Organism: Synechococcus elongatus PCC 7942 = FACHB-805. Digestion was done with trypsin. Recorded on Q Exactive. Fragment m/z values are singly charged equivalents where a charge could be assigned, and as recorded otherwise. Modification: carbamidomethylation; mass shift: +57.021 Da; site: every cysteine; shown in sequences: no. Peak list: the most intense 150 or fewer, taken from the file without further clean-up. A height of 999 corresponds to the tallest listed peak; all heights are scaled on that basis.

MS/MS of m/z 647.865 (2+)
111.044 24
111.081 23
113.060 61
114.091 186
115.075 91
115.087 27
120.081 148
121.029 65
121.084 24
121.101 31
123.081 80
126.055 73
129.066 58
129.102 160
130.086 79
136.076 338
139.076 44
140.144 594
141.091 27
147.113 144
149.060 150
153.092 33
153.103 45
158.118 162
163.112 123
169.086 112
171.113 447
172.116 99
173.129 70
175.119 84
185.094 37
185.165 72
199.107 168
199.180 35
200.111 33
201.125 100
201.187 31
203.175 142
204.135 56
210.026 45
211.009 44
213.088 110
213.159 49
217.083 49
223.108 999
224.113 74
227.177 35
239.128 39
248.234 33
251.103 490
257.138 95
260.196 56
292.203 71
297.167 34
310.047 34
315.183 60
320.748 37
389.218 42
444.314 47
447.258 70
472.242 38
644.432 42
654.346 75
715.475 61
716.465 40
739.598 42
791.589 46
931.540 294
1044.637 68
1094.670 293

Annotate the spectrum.
129.102 y1-H2O, 130.086 y1-NH3, 136.076 immonium Y, 147.113 y1, 223.108 a2, 224.113 a2 isotope, 251.103 b2, 260.196 y2, 444.314 y4, 644.432 y6, 715.475 y7, 931.540 y9, 1044.637 y10

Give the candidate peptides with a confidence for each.
* SYISEASIALLK (99%)

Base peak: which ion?
The peak at m/z 223.108 is assigned to a2, which represents the first 2 residues (SY), charge 1+, minus CO.